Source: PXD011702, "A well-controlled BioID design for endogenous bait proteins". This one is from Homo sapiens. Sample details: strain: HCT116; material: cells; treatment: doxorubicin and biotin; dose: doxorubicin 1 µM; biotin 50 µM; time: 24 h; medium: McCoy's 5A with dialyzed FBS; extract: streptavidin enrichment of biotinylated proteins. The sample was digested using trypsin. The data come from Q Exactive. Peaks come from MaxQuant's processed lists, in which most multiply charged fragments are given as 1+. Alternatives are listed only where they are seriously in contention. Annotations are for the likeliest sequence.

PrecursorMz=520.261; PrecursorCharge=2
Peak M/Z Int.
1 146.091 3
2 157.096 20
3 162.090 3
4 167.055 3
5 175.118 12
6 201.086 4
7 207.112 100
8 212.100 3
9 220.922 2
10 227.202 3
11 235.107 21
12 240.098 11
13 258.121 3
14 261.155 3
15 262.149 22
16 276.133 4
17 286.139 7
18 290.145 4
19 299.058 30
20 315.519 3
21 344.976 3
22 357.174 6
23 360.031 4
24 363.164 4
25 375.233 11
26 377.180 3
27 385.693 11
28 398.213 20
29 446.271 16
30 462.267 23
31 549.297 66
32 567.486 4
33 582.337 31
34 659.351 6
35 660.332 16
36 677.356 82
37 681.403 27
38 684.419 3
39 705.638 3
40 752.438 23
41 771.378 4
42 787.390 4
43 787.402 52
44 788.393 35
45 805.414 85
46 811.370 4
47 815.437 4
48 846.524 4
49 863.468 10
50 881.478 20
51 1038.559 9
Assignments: 175.118 (y1), 207.112 (a2), 235.107 (b2), 262.149 (y2), 276.133 (int FQ), 363.164 (b3), 375.233 (y3), 462.267 (y4), 549.297 (y5), 660.332 (y6-NH3), 677.356 (y6), 787.402 (y7-H2O), 788.393 (y7-NH3), 805.414 (y7)
Best match: SFQQSSLSR
Confidence: 99%
Mods: none; Theoretical neutral mass: 1038.5094 Da; Explained intensity: 63%; Residues whose order the peaks leave open: S1-F2